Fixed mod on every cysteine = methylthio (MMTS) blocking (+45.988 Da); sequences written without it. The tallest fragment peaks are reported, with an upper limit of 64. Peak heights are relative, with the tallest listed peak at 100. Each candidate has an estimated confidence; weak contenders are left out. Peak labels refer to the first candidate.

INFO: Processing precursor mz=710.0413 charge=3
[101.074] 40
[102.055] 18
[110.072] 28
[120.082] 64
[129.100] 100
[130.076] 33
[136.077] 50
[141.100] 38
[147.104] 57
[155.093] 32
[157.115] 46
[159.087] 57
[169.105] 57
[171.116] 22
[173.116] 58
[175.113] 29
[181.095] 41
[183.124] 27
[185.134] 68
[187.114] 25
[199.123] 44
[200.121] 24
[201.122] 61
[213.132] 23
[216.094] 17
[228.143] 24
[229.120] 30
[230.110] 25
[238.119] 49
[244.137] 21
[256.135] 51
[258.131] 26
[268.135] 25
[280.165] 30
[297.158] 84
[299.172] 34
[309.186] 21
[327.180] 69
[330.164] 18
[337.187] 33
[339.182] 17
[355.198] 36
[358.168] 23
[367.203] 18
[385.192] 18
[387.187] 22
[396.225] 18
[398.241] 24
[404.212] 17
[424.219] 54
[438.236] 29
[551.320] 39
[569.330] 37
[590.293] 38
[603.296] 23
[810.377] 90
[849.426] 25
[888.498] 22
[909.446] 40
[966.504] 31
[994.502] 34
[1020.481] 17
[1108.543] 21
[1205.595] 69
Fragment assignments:
* 404.212 = y3 +QEK
* 590.293 = y4 +W
* 810.377 = y6 +GY
* 909.446 = y7 +V
* 1108.543 = y9 +AQ
* 1205.595 = y10 +P
* 603.296 = y10 2+
* 569.330 = b6
* 129.100 = y1-H2O
* 387.187 = y3-NH3
* 1020.481 = y8-NH3
* 551.320 = b6-H2O
* 102.055 = imm. E
* 136.077 = imm. Y
First choice: IASPTVPGTVPAQVGYWQEK
Confidence in the match: high, 90%
Mods: none
Chemical formula: C98H150N24O29
Bond coverage: 7 of 19

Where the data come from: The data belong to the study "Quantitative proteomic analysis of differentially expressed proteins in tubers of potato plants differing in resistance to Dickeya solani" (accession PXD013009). Organism(s): Solanum tuberosum. Recorded for this sample: material: tuber tissue. Proteins were subjected to digestion with trypsin. Spectra were acquired on Q Exactive.